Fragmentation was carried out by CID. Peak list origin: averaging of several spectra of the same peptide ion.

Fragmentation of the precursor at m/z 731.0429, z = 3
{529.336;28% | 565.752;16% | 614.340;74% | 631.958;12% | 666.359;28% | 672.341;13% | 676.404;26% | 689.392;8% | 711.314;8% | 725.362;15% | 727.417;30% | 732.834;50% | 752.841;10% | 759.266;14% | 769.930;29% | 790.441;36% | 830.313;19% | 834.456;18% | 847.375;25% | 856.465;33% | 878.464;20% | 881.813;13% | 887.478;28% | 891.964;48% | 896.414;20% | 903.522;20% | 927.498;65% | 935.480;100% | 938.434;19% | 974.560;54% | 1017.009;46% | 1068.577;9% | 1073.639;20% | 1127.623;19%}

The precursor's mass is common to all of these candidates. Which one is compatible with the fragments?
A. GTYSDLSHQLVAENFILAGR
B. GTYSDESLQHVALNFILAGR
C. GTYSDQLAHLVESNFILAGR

Answer: B
Count of matched b and y ions: 7 for A, 11 for B and 7 for C.

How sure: firm, 99%
Matched peaks: 529.336 = y(5), 676.404 = y(6), 790.441 = y(7), 903.522 = y(8), 974.560 = y(9), 1073.639 = y(10), 769.930 = y(14)^2, 834.456 = y(15)^2, 891.964 = y(16)^2, 935.480 = y(17)^2, 1017.009 = y(18)^2, 725.362 = prec-NH3^3